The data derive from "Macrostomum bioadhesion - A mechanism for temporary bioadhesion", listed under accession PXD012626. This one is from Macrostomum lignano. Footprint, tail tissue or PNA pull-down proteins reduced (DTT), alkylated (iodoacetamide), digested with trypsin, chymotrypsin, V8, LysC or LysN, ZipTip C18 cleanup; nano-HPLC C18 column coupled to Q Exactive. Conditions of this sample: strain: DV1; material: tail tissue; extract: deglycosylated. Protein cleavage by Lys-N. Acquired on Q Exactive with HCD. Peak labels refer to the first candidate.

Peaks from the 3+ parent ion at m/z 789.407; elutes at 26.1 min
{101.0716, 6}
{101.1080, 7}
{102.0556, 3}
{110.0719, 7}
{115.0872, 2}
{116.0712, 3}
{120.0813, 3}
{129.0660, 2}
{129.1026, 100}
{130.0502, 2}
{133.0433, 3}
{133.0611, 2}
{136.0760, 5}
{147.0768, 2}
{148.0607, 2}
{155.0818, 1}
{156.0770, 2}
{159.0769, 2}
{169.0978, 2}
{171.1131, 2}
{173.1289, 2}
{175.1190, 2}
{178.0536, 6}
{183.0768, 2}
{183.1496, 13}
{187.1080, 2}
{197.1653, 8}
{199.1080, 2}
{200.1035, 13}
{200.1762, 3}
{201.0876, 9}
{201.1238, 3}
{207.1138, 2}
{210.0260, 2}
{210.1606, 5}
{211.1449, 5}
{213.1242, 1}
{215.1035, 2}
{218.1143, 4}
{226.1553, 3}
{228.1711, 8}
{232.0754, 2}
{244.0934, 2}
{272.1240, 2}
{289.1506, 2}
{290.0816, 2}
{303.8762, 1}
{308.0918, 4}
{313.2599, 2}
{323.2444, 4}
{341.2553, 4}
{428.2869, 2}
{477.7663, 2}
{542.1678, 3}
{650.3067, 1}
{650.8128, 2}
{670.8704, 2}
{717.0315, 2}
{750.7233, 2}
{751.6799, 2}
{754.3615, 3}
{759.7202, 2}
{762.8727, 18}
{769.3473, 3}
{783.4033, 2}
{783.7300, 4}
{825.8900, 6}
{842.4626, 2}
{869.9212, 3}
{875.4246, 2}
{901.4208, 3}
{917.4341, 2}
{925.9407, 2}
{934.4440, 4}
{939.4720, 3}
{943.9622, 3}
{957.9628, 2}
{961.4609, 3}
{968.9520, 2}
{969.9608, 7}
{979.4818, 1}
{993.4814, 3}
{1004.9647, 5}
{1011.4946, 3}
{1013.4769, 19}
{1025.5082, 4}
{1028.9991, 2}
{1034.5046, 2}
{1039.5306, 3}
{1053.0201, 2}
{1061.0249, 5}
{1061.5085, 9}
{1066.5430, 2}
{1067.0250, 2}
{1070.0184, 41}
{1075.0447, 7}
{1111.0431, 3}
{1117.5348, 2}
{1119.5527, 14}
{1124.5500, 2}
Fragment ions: y2 +QA at 218.1143, y3 +A at 289.1506, y10 at 1117.5348, y13++ +NHR at 762.8727, y15++ +VD at 869.9212, y16++ +E at 934.4440, y17++ +A at 969.9608, y18++ +S at 1013.4769, y19++ +L at 1070.0184, y20++ +V at 1119.5527, b2 +KV at 228.1711, b3 +L at 341.2553, b4 +S at 428.2869, b8 at 842.4626, b16++ at 939.4720, b18++ +TV at 1039.5306, b19++ +A at 1075.0447, y2-H2O at 200.1035, y2-NH3 at 201.0876, y3-NH3 at 272.1240, y13-NH3++ at 754.3615, y18-NH3++ at 1004.9647, y19-NH3++ at 1061.5085, y20-NH3++ at 1111.0431, b2-H2O at 210.1606, b2-NH3 at 211.1449, b3-H2O at 323.2444, b19-NH3++ at 1066.5430, a1 at 101.1080, a2 at 200.1762, a3 at 313.2599, precursor-H2O+++ at 783.4033, precursor-NH3+++ at 783.7300, internal SA at 159.0769, internal VA at 171.1131, internal LS-CO at 173.1289, internal VD-CO at 187.1080, internal LS at 201.1238, internal VD at 215.1035, imm. Q at 101.0716, imm. E at 102.0556, imm. H at 110.0719
Peptide call: KVLSAEVDNHRPRMEDTVAQA
Confidence: secure
Theoretical neutral mass: 2365.1808 Da
Intensity explained: 49%
Backbone bonds with an ion: 11 of 20
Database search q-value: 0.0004
Order taken from the database: V7-D8, N9-R11, P12-D16, T17-V18, Q20-A21